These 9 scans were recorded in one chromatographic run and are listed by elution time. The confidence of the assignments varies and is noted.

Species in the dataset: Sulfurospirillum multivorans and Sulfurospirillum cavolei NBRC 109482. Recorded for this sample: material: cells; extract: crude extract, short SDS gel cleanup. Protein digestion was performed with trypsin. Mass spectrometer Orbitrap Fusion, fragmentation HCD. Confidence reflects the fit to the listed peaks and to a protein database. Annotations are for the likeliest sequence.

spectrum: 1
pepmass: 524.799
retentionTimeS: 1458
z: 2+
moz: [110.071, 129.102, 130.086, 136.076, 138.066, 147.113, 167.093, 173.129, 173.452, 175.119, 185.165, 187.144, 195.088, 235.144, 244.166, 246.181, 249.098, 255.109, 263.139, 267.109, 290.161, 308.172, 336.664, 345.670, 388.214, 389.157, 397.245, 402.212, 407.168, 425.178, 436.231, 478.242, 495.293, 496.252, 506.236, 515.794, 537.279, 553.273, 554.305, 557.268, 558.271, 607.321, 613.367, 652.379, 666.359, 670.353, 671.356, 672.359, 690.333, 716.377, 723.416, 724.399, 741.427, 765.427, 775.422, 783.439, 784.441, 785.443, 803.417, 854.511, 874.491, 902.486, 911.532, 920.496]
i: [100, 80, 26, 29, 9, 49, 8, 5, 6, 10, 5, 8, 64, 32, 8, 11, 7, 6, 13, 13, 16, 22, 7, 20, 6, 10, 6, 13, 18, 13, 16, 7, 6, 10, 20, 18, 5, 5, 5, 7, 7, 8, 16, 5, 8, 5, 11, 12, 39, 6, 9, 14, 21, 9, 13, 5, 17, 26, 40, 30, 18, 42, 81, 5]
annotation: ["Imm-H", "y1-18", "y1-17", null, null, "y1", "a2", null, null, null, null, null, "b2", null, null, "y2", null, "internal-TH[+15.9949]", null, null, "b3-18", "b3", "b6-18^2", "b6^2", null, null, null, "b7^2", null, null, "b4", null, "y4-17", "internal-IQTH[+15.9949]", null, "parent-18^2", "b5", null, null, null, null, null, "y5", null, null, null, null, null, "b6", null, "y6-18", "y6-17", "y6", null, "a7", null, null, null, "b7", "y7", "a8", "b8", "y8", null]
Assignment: HGIQTH[+15.9949]LVK, probability 75%

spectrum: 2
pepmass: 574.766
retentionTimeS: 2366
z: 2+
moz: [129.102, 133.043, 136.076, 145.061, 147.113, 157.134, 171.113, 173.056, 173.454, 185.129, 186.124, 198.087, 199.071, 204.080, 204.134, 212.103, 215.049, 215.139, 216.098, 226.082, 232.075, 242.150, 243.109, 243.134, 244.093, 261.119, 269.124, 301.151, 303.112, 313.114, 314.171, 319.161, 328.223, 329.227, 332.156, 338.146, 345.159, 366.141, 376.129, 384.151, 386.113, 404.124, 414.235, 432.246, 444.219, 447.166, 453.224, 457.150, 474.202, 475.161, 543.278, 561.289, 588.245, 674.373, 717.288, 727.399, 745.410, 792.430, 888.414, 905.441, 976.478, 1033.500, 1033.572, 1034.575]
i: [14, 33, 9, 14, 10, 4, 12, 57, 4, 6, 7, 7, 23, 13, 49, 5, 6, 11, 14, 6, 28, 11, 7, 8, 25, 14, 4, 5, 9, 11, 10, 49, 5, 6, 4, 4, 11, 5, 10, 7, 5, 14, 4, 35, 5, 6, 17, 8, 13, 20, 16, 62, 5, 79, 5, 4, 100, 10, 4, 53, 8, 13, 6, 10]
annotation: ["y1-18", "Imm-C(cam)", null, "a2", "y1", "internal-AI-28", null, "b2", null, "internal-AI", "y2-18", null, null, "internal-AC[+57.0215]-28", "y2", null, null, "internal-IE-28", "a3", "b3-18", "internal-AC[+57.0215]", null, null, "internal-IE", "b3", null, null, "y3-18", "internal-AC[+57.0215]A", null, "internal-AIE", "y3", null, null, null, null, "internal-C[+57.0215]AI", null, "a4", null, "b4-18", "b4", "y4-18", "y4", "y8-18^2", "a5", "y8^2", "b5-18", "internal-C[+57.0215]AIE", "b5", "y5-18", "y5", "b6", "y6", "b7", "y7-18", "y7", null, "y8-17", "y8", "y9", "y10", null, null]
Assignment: N[+0.9840]GAC[+57.0215]AIEIDGK, probability 99%
Residues whose order the peaks leave open: none

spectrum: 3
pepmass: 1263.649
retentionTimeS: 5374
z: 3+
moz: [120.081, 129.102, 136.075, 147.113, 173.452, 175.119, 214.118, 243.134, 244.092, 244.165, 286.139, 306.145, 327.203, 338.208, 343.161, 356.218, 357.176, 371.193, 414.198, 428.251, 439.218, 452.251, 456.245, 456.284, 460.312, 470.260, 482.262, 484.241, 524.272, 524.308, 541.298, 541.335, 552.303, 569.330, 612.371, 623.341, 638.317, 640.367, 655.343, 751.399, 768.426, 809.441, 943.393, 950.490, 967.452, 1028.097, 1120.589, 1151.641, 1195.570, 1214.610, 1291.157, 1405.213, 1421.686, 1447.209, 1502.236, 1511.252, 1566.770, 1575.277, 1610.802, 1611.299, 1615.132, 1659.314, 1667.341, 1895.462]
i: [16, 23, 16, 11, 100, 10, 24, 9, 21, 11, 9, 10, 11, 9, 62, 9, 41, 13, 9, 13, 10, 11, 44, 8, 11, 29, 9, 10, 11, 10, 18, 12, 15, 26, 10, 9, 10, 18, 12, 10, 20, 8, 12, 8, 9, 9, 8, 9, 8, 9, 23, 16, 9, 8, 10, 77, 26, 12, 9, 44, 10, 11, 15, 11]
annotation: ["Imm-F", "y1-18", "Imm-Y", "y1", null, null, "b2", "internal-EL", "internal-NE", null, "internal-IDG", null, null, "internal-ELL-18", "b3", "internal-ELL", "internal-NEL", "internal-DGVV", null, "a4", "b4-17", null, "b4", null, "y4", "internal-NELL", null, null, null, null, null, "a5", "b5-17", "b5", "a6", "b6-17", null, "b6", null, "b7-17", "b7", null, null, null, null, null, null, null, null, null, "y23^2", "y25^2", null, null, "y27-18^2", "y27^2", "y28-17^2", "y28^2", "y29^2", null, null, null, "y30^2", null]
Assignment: VNELLAQPDIDGVVITH[+57.0215]GTDTVEETSYFLDLTVK, probability 25%

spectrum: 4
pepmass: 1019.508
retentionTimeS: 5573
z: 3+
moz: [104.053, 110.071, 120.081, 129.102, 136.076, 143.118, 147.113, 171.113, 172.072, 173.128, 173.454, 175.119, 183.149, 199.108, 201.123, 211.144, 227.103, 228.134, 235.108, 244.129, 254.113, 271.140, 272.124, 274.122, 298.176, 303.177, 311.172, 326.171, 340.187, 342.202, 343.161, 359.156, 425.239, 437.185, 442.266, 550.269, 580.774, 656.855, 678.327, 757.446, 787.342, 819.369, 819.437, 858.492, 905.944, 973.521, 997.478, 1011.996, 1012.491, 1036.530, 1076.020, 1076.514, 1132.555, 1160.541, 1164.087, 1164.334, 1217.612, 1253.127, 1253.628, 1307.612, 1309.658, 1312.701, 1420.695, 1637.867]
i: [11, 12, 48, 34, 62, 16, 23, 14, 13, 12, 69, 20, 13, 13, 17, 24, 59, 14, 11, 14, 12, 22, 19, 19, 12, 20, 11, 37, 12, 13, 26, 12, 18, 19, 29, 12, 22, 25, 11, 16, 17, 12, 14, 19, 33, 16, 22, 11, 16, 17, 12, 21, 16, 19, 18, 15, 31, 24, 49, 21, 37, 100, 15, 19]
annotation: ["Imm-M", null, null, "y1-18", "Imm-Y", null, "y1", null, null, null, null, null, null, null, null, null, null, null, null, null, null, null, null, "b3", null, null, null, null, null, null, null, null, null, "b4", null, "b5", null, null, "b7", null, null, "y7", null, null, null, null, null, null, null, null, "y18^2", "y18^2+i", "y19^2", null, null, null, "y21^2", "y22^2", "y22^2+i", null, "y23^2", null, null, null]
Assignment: AAMYIAGLLESLEYRLPLC[+57.0215]APSNENMK selected as M+2, probability 90%
Residues whose order the peaks leave open: A1-M3, E10-A20, P21-M26

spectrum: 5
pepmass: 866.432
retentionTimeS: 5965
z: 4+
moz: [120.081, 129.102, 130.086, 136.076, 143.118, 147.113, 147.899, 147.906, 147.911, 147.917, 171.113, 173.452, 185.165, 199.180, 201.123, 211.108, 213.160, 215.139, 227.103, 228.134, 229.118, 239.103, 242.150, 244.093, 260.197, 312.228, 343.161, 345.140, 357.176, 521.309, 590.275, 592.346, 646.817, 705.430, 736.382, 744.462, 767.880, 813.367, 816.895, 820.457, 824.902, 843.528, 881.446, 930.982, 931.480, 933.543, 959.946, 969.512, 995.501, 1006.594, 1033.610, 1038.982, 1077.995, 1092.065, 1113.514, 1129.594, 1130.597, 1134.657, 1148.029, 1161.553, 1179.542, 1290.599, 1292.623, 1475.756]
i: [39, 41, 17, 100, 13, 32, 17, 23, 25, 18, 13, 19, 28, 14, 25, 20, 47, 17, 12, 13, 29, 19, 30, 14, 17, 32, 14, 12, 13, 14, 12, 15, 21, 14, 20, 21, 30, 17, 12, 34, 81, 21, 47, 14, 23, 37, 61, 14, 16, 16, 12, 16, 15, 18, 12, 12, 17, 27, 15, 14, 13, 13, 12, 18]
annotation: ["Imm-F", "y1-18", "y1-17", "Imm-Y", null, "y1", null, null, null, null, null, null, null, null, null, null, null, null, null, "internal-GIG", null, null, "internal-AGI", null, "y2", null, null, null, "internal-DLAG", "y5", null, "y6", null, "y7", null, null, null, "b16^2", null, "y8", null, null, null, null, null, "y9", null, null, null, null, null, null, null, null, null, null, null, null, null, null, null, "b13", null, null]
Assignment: TDK[+57.0215]YNAAGNAGIGYDGGMFGLQASLIDLAGFGLK, probability 25%

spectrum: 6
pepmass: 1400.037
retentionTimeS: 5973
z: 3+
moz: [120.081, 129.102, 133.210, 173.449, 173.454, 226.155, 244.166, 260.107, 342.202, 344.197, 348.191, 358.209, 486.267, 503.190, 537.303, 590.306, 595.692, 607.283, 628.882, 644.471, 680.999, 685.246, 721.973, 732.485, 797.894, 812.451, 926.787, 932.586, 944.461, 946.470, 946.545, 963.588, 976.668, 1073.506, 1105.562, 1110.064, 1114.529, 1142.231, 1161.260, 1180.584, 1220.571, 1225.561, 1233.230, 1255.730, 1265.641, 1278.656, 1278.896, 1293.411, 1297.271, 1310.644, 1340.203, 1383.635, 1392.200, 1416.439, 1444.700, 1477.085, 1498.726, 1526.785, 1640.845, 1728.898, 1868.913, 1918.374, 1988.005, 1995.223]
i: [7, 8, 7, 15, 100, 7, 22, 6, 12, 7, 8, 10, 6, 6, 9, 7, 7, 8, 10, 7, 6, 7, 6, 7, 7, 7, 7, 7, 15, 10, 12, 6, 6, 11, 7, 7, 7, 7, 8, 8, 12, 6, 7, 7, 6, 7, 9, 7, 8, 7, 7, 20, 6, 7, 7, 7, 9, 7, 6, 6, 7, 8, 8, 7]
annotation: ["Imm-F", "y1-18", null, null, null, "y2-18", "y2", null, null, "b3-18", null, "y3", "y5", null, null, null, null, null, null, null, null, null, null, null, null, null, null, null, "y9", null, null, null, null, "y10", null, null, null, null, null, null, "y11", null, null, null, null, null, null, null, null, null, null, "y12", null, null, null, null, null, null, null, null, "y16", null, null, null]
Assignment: LTFIVDELAKQEGINVSDQEVLQMIYFEAMQQGANPK selected as M+1, probability 55%

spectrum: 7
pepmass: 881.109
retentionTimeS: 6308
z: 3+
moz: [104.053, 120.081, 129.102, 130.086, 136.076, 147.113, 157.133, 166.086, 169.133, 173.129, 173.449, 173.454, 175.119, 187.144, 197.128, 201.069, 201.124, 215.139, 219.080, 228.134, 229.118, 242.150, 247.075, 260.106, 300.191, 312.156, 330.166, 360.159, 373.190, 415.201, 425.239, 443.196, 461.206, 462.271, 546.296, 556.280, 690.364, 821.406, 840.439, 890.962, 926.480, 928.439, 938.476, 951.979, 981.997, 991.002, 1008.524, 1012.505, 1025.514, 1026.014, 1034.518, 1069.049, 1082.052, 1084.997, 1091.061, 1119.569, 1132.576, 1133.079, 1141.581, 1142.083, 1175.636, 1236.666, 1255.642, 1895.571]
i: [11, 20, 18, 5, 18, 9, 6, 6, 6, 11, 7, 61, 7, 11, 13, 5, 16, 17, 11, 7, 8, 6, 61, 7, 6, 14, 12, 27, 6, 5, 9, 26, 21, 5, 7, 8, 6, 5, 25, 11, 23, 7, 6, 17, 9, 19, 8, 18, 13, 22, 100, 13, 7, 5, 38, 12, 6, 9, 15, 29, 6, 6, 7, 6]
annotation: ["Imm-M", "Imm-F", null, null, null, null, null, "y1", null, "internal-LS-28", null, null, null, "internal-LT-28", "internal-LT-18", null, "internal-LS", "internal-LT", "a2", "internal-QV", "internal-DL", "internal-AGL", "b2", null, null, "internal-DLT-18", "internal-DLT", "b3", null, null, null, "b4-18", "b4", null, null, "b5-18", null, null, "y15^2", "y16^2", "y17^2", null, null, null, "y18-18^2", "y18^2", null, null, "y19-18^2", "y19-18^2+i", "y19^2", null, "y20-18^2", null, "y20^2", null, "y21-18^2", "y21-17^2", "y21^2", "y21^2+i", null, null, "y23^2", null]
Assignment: MDLTLSEATPILEDKIAQQVAGLF + a calcium ion in place of two protons (+37.947 Da) (site open), probability 40%

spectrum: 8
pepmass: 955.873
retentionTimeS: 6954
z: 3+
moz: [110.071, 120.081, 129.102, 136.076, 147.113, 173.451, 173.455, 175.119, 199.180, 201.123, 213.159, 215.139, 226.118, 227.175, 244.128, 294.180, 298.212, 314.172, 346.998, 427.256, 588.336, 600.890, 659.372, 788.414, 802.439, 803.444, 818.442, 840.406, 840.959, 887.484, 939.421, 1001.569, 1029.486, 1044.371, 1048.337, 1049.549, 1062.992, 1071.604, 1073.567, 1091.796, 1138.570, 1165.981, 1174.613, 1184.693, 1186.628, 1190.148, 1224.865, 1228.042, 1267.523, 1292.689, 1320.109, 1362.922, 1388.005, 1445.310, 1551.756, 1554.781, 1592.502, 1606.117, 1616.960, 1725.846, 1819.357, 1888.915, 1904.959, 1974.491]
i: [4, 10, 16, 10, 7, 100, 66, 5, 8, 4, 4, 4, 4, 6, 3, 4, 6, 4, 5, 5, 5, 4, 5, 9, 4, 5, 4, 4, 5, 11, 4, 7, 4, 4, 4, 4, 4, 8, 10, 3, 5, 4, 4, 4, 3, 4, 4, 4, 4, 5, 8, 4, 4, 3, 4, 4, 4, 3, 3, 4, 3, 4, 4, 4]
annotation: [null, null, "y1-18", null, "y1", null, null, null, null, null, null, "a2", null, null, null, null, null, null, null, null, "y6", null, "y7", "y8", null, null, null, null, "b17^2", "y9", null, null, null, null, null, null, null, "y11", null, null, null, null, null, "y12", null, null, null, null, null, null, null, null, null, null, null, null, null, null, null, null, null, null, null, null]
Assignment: ELKVDIIAGNIATAEAALALVEAGVDGIK selected as M+1, probability 90%
Residues whose order the peaks leave open: E1-A17, A19-L20, G24-I28

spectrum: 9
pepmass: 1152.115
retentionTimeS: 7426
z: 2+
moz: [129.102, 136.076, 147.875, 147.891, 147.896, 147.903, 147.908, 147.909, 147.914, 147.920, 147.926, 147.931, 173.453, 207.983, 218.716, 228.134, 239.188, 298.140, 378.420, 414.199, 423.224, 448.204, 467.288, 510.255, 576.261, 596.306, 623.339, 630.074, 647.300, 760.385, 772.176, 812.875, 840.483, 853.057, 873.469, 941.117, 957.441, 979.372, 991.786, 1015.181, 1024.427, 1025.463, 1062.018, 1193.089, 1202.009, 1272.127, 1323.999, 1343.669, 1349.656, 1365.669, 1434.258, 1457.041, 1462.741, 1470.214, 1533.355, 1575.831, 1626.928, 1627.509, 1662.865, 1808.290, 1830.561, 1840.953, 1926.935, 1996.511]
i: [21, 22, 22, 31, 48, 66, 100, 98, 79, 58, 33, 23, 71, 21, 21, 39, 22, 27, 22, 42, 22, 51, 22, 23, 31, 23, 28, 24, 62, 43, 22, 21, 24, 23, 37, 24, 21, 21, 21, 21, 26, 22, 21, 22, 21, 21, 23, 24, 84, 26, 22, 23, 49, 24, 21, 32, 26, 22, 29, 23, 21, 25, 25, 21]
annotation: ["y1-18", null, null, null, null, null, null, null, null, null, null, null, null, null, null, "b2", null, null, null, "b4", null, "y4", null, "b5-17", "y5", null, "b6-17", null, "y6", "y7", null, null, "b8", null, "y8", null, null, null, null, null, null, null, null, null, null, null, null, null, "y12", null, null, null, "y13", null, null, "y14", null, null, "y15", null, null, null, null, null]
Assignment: NIGEILSLLFDDVLLAQDGEK selected as M+1, probability 99%
Residues whose order the peaks leave open: N1-I2, G3-E4, F10-V13, D18-K21